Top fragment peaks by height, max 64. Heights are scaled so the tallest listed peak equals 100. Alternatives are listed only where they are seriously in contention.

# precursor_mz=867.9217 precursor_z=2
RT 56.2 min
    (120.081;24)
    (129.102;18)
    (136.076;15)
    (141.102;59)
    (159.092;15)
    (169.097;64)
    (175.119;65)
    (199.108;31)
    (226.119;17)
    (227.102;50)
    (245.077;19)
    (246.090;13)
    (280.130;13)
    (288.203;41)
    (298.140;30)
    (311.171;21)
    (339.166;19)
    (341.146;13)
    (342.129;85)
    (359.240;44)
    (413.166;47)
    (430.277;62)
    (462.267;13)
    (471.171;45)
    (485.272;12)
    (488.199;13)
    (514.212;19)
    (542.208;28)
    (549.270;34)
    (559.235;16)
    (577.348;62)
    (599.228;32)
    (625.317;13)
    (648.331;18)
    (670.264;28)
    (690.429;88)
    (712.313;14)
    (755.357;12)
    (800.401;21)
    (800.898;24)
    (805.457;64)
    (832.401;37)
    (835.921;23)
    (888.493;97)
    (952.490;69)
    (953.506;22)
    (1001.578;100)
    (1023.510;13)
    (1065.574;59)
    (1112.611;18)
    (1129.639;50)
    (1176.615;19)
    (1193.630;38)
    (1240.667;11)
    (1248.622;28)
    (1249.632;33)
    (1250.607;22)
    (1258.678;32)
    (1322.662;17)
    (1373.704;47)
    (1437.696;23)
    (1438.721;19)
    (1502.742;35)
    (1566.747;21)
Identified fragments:
imm(F)	120.081
a2	141.102
b2	169.097
y1	175.119
int(PE-CO)	199.108
int(PE)	227.102
int(ED)	245.077
b3-H2O	280.130
y2	288.203
b3	298.140
int(PED)	342.129
y3	359.240
b4	413.166
y4	430.277
int(PEDE)	471.171
a5	514.212
b5	542.208
y5	577.348
int(PEDEQ)	599.228
b6	670.264
y6	690.429
int(PEDEQL)	712.313
y14-CH4SO 2+	800.401
y14-CH4SO 2+ M+1	800.898
y7	805.457
y14 2+	832.401
precursor-CH4SO 2+	835.921
y8-CH4SO	888.493
y8	952.490
y9-CH4SO	1001.578
y9	1065.574
y10-CH4SO	1129.639
y10-NH3	1176.615
y10	1193.630
y11-CH4SO	1258.678
y12-CH4SO	1373.704
y12	1437.696
y13-CH4SO	1502.742
y13	1566.747
Plausible peptides:
  APEDEQLM[+15.9949]DLFAALR | high, 99%
Modified residues: oxidation on M8
Share of listed intensity explained: 79%
Backbone bonds with an ion: 14 of 14
Measured neutral mass: 1733.829 Da
Residues whose order the peaks leave open: none

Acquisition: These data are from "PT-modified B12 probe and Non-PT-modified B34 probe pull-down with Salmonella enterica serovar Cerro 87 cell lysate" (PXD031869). The material is from Salmonella enterica subsp. enterica serovar Cerro. Recorded for this sample: strain: Cerro 87; material: cell lysate pull-down; medium: LB; treatment: PT-modified DNA probe B12 pull-down. Digestion was done with trypsin. Instrument for these spectra: Q Exactive.